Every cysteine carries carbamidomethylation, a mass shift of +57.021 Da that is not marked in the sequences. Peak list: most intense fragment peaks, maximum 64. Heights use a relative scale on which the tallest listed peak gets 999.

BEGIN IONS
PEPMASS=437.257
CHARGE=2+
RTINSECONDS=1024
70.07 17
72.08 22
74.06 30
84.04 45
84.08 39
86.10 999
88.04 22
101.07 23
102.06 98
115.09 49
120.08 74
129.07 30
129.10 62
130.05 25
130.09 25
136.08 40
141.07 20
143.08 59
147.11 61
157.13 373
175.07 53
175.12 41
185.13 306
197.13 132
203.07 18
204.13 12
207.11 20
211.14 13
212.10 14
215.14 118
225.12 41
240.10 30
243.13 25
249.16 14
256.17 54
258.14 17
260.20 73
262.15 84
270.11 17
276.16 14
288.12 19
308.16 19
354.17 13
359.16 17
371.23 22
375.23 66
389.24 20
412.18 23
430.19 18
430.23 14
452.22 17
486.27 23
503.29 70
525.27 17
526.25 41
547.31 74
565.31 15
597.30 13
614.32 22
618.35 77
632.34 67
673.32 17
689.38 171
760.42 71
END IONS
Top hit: LAAAGTELK
Confidence: secure
Modified residues: none | Formula: C38H68N10O13 | Theoretical neutral mass: 872.4967 Da | Bonds covered: 7 of 8 | From protein: Gamma-glutamyl phosphate reductase (proA, A3DC22) | Residues: 17-25 | Measured neutral mass: 872.499 Da | Order not fixed by the main ion series: G5-T6
Annotated peaks:
74.06	T immonium
84.04	E-H2O immonium
84.08	K-NH3 immonium
86.10	L/I immonium
101.07	int. AG-CO
102.06	E immonium
115.09	int. AA-CO
129.07	int. AG
129.10	y1-H2O
130.09	y1-NH3
143.08	int. AA
147.11	y1
157.13	a2
185.13	b2
215.14	int. EL-CO
225.12	int. EL-H2O
243.13	int. EL
256.17	b3
260.20	y2
270.11	int. GTE-H2O
288.12	int. GTE
359.16	int. AGTE
371.23	y3-H2O
389.24	y3
547.31	y5
618.35	y6
689.38	y7
760.42	y8

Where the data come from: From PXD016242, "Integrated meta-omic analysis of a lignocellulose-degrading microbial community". Recorded for this sample: organism: SEM1b microbial consortium (Ruminiclostridium thermocellum, Coprothermobacter proteolyticus, Methanothermobacter thermautotrophicus and others); material: cells from culture; medium: spruce cellulose medium; time: 23 h. Enzymatic digestion was performed using trypsin. Precursors were fragmented using HCD; instrument: Q Exactive.